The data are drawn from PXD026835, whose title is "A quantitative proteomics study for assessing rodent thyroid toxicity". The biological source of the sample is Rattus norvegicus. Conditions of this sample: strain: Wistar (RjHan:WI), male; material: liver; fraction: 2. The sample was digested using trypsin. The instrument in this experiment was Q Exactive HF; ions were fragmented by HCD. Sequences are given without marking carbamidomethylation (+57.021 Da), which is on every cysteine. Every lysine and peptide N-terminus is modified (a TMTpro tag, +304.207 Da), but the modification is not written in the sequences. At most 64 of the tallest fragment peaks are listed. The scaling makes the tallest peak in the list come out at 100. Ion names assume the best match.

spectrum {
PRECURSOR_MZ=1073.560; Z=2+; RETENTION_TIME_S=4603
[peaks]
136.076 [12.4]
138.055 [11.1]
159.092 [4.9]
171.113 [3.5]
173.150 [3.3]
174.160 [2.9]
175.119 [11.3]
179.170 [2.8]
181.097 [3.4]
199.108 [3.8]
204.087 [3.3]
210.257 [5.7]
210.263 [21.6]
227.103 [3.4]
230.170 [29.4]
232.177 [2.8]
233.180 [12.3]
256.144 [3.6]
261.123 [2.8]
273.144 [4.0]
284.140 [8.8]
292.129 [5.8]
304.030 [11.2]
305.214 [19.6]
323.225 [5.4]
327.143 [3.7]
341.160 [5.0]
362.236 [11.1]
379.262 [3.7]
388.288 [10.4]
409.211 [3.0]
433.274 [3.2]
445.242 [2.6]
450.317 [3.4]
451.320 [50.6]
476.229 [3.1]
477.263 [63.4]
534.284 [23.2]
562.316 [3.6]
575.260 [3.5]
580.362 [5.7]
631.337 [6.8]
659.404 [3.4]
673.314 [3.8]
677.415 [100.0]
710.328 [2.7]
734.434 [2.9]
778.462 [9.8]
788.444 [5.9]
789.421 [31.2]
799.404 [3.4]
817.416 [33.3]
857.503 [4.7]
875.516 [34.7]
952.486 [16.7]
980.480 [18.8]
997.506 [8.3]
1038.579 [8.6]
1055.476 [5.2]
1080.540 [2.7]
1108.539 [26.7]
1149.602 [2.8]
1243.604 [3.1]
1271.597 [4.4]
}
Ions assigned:
mz,ion
451.320,y1
580.362,y2
677.415,y3
778.462,y4
875.516,y5
1038.579,y6
362.236,b1
477.263,b2
534.284,b3
631.337,b4
817.416,b5
980.480,b6
1108.539,b7
1271.597,b8
659.404,y3-H2O
857.503,y5-H2O
1149.602,y7-NH3
799.404,b5-H2O
789.421,a5
952.486,a6
1080.540,a7
1243.604,a8
171.113,internal PT-CO
181.097,internal PT-H2O
199.108,internal PT
227.103,internal PE
256.144,internal PW-CO
261.123,internal YP
284.140,internal PW
292.129,internal YQ
341.160,internal GPW
575.260,internal PWYQ
136.076,immonium Y
159.092,immonium W
305.214,whole tag
Proposed peptide: GDGPWYQYPTPEK, 99%
PTMs: only the fixed ones | Elemental formula: C88[13C]14H146N18[15N]4O28 | Monoisotopic mass: 2145.1028 Da | Matched intensity: 74% | Bonds covered: 12 of 12 | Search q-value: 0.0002 | Protein match: NADH dehydrogenase [ubiquinone] 1 beta subcomplex subunit 5, mitochondrial (Ndufb5, D4A565) | Protein positions: 206-218 | Measured neutral mass: 2145.105 Da | Residues the ladder does not order: none